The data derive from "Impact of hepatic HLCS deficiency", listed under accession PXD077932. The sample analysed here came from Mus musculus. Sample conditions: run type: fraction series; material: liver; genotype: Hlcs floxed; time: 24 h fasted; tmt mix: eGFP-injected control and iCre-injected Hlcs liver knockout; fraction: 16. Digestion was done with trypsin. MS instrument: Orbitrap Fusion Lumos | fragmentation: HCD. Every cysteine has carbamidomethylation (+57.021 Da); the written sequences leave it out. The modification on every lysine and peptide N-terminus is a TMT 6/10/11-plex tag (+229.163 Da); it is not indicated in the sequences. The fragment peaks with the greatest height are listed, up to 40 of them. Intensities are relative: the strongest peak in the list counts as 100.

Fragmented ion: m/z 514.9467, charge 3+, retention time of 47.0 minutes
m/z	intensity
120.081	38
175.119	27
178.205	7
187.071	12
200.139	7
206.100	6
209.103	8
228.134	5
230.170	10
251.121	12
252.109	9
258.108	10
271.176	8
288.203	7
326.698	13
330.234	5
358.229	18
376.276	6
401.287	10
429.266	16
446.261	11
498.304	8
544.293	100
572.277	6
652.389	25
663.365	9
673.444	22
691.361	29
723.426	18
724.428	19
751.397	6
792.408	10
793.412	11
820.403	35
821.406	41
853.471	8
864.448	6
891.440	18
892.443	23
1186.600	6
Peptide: QADFEAHNILR 99%
Mods: only the fixed ones; Mass error: +1.9 ppm; Backbone bonds with an ion: 9 of 10; Species: Mus musculus; Precursor neutral mass: 1541.818 Da; Residues the ladder does not order: H7-N8
Assignments:
  120.08 Imm-F
  175.12 y1
  187.07 int(AD)
  200.14 int(NI-28)
  209.10 int(AH)
  228.13 int(NI)
  230.17 whole tag
  252.11 int(HN)
  271.18 y2-17
  288.20 y2
  326.70 y5(2+)
  330.23 a1
  358.23 b1
  401.29 y3
  429.27 b2
  498.30 y4-17
  544.29 b3
  652.39 y5
  663.37 a4
  691.36 b4
  723.43 y6
  792.41 a5
  793.41 a5 M+1
  820.40 b5
  891.44 b6